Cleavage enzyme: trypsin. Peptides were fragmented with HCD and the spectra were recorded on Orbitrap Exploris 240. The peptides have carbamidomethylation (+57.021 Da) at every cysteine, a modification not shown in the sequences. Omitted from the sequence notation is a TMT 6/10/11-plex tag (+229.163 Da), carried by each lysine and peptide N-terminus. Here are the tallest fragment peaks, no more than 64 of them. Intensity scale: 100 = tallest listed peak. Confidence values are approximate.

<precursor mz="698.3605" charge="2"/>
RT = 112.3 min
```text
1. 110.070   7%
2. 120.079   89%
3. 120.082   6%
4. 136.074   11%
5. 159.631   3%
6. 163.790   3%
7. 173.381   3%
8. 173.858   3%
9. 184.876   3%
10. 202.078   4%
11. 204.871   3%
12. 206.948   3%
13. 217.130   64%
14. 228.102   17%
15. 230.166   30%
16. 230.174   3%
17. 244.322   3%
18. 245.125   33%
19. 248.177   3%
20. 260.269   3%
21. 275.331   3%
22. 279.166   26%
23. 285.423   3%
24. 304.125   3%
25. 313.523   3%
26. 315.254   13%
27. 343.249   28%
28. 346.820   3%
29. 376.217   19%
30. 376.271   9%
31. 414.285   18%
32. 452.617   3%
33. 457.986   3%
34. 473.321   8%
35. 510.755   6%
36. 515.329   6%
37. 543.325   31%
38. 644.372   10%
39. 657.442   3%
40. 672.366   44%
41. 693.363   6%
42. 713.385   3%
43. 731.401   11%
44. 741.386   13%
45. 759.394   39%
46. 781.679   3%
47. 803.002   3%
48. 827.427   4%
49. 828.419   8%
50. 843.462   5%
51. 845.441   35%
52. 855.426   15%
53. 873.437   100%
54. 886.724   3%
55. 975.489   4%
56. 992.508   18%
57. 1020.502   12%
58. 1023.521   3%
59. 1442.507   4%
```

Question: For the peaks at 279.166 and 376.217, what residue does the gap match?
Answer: The two peaks differ by 97.051; this matches proline (P), residue mass 97.053.

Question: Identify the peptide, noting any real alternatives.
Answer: IAEESNFPFI
Confidence: 99%

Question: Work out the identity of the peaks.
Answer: 120.079 -> F immonium, 202.078 -> int. SN, 217.130 -> int. FP-CO, 230.166 -> intact tag, 245.125 -> int. FP, 279.166 -> y2, 315.254 -> a1, 343.249 -> b1, 376.217 -> y3, 414.285 -> b2, 515.329 -> a3, 543.325 -> b3, 644.372 -> a4, 672.366 -> b4, 731.401 -> a5, 741.386 -> b5-H2O, 759.394 -> b5, 845.441 -> a6, 855.426 -> b6-H2O, 873.437 -> b6, 992.508 -> a7, 1020.502 -> b7